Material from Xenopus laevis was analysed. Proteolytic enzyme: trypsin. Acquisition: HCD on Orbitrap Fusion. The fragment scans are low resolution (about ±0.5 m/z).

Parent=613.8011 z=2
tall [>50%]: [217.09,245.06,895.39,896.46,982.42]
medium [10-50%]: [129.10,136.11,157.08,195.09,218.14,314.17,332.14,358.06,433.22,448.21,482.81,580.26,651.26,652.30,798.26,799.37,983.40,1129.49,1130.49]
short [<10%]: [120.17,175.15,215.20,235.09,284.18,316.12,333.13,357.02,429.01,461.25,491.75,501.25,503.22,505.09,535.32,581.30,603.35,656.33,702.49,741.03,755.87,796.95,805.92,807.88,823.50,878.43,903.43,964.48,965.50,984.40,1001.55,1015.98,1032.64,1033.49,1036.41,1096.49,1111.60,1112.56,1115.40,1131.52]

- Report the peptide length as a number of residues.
  11 amino acid residues.

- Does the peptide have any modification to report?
  No, nothing to report.

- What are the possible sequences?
  PFSPFAFSNGR
Est. probability: 99%

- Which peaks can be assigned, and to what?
  895.39	y8
217.09	a2
982.42	y9
245.06	b2
896.46	y8 M+1
983.40	y9 M+1
332.14	b3
651.26	y6
798.26	y7
1129.49	y10
448.21	y8^2
580.26	y5
1130.49	y10 M+1
433.22	y4
157.08	y1-H2O
314.17	b3-H2O
652.30	y6 M+1
799.37	y7 M+1
482.81	y9-H2O^2
491.75	y9^2
581.30	y5 M+1
175.15	y1
120.17	imm(F)
878.43	y8-NH3
964.48	y9-H2O
1112.56	y10-NH3
1111.60	y10-H2O